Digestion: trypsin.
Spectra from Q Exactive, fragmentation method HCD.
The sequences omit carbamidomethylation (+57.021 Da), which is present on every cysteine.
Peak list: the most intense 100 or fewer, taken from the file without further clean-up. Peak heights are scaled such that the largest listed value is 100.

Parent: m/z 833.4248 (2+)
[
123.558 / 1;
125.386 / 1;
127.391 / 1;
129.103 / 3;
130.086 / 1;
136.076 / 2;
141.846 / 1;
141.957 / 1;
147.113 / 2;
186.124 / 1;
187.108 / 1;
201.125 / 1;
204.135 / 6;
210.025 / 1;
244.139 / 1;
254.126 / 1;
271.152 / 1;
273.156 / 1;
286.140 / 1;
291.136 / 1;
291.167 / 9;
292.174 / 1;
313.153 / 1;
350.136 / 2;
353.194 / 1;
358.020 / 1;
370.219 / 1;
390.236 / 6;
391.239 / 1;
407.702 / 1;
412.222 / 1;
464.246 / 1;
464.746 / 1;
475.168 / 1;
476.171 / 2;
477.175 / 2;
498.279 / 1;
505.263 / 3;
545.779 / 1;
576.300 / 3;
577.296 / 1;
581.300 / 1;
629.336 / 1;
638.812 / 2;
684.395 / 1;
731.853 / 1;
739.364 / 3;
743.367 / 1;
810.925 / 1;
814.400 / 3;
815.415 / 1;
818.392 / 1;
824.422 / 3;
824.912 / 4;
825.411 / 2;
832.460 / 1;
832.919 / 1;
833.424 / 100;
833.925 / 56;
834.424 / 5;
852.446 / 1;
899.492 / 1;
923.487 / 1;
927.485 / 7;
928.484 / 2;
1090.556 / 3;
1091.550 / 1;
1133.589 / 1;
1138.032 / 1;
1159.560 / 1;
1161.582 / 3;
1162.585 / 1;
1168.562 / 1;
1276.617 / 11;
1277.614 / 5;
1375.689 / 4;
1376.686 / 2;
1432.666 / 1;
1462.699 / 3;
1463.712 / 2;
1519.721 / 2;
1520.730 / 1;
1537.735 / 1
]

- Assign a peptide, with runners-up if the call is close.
  NRVQNMALYADVSGK - very high, 98%

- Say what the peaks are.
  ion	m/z
y1	147.11
y2	204.14
y3	291.17
y4	390.24
y5	505.26
y6	576.30
y7	739.36
y8	852.45
y9	923.49
y11	1168.56
b2	271.15
b3	370.22
b4	498.28
b6	743.37
b7	814.40
b7++	407.70
b8	927.49
b8++	464.25
b9	1090.56
b9++	545.78
b10	1161.58
b10++	581.30
b11	1276.62
b11++	638.81
b12	1375.69
b13	1462.70
b13++	731.85
b14	1519.72
y1-H2O	129.10
y1-NH3	130.09
y2-H2O	186.12
y2-NH3	187.11
y3-H2O	273.16
b2-NH3	254.13
b3-NH3	353.19
a8	899.49
a10	1133.59
prec-H2O++	824.42
prec-NH3++	824.91
prec++	833.42
internal ADV	286.14
internal YAD	350.14
imm Y	136.08
y4 isotope	391.24
b8++ isotope	464.75
prec-NH3++ isotope	825.41
prec++ isotope	833.93
prec++ 2nd isotope	834.42
b8 isotope	928.48
b9 isotope	1091.55
b10 isotope	1162.59
b11 isotope	1277.61
b12 isotope	1376.69
b13 isotope	1463.71
b14 isotope	1520.73

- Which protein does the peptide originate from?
  Translocon-associated protein subunit delta (Ssr4, Q62186), residues 58 to 72.

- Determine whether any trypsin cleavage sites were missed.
  No cut occurred after R2, so the count is 1.

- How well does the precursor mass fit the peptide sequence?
  The m/z should be 833.4225 in theory, so the error is +2.8 ppm.